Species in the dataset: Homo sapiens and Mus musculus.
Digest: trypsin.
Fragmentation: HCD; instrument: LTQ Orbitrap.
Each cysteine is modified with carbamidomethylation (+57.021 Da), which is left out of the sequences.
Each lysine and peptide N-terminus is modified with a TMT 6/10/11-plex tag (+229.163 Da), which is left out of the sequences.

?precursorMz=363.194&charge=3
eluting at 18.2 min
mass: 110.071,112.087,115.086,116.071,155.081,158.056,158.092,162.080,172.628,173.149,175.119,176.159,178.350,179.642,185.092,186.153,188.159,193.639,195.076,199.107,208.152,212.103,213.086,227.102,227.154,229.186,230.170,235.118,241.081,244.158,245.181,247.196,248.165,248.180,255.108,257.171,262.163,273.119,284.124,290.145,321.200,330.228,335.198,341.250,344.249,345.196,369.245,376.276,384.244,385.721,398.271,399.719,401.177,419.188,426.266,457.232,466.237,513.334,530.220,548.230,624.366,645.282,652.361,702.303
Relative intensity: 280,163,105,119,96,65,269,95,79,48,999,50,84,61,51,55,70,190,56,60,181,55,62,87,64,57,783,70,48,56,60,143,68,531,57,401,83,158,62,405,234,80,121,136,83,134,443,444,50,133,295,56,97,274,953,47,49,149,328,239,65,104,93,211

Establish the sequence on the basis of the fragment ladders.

Precursor: m/z 363.194; charge: 3+; neutral mass: 1086.560 Da.

y series from the C-terminal end, starting value H2O + H+ (19.018):
y1 175.119: +156.101 = R
y2 290.145: +115.026 = D
y3 419.188: +129.043 = E
y4 548.230: +129.042 = E
y5 645.282: +97.052 = P
y6 702.303: +57.021 = G
From the last y ion to the whole peptide (MH+): 385.26 = R with the terminal +229.16

The match is the peptide RGPEEDR. Its calculated mass is 1086.562 Da.

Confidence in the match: confident, 99%
Fragment ions: 112.09 is imm R-NH3, 155.08 is internal GP, 158.09 is y_1-NH3+, 175.12 is y_1+, 193.64 is b_1++, 199.11 is internal PE-CO, 227.10 is internal PE, 230.17 is tag ion, 262.16 is b_3-NH3++, 273.12 is y_2-NH3+, 284.12 is internal GPE, 290.15 is y_2+, 335.20 is b_4++, 399.72 is b_5++, 401.18 is y_3-H2O+, 419.19 is y_3+, 426.27 is b_2-NH3+, 457.23 is b_6++, 530.22 is y_4-H2O+, 548.23 is y_4+, 645.28 is y_5+, 652.36 is b_4-NH3+, 702.30 is y_6+